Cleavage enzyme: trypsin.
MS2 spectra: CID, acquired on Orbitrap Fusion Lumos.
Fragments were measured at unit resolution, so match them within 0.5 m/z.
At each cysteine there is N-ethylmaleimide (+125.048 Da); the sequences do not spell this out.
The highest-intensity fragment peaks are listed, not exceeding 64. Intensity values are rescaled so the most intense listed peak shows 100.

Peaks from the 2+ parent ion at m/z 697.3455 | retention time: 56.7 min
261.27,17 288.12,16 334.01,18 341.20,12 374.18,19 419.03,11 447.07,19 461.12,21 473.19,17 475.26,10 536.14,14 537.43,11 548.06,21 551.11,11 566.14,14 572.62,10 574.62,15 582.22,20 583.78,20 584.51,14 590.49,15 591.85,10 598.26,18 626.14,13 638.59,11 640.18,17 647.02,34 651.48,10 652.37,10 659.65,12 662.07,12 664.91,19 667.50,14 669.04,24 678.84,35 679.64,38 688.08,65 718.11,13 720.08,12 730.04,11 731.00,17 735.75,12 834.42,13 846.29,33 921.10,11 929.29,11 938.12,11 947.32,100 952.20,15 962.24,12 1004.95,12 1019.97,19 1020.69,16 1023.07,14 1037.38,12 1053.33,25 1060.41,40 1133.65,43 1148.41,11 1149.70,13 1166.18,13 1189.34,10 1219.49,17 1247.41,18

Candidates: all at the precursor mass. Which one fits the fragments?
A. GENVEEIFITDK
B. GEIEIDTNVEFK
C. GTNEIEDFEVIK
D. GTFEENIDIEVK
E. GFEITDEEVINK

(E)
b and y ions that find a matching peak: 2 for A, 3 for B, 2 for C, 3 for D and 16 for E.

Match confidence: confident, 99%
What each peak is: b3 (334.01) | y3 (374.18) | a4 (419.03) | b4 (447.07) | y4 (473.19) | b5 (548.06) | p-H2O^2 (688.08) | y7 (846.29) | y8-H2O (929.29) | y8 (947.32) | y9 (1060.41) | y10 (1189.34) | a11 (1219.49) | b11 (1247.41)